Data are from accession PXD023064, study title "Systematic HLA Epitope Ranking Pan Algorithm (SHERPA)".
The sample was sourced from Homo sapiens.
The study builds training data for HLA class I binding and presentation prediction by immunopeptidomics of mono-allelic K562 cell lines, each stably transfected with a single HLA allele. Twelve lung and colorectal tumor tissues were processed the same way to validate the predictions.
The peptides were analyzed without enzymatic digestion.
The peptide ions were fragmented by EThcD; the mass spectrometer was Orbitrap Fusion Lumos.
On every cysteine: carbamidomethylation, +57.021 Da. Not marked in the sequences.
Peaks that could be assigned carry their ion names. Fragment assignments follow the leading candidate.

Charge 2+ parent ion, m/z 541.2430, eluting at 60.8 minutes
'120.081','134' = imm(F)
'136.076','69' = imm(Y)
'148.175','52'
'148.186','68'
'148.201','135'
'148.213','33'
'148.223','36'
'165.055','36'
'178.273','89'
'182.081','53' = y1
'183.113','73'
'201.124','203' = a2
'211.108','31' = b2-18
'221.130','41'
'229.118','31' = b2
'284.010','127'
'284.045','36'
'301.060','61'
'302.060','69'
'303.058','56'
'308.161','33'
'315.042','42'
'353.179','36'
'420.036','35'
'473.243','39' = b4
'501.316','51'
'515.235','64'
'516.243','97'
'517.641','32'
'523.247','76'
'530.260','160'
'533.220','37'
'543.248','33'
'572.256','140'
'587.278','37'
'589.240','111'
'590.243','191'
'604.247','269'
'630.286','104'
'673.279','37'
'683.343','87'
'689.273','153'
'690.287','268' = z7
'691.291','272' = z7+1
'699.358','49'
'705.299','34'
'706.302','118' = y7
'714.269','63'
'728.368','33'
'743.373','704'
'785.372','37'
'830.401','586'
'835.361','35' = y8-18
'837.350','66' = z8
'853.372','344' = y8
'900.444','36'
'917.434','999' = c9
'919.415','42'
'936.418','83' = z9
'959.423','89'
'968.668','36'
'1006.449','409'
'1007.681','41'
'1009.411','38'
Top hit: EVFPDSPGAY (0.95)
Mods: none
Elemental formula: C50H68N10O17
Calculated monoisotopic mass: 1080.4764 Da
Mass error: -4.6 ppm
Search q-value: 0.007
Protein: DNA polymerase delta subunit 3 (POLD3, Q15054)
Protein positions: 335-344